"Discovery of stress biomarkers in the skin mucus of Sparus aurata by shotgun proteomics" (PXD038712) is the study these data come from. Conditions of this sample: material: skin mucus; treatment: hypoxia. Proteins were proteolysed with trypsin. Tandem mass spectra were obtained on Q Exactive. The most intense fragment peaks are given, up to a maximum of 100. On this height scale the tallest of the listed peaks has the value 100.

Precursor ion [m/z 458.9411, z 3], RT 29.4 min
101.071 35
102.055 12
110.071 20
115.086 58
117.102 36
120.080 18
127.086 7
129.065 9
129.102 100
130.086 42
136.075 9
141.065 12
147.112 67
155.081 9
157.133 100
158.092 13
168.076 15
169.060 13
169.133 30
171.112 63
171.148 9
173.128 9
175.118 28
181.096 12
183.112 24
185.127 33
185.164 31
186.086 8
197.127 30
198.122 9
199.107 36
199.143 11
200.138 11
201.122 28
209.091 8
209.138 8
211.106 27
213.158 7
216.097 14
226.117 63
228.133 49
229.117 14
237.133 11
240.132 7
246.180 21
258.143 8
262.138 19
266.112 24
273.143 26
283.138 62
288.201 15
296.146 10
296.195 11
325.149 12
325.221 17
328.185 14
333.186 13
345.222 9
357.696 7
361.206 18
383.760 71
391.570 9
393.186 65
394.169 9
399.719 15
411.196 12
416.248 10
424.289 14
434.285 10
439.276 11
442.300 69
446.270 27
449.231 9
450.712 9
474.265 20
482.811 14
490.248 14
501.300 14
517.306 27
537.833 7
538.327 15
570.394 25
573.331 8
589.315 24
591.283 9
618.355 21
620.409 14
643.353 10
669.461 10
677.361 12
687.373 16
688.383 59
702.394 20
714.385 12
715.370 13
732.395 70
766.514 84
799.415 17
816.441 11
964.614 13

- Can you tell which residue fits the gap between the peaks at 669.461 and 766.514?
  The difference is 97.053, which corresponds to proline (P), residue mass 97.053.

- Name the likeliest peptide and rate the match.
  QGPQPTPVKPVVK - high, 99%

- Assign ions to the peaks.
  a1	101.071
y1-H2O	129.102
y1-NH3	130.086
y1	147.112
a2	158.092
b2-H2O	168.076
b2-NH3	169.060
y3++	173.128
b2	186.086
y2	246.180
b3-NH3	266.112
b3	283.138
PVV internal	296.195
PVK internal	325.221
y7++	383.760
b4-H2O	393.186
b4-NH3	394.169
b4	411.196
y4-H2O	424.289
y8++	434.285
y4	442.300
y9++	482.811
y10-H2O++	537.833
y10-NH3++	538.327
y5	570.394
b6-H2O	591.283
PVKPVV internal	620.409
y6	669.461
y7	766.514
y9	964.614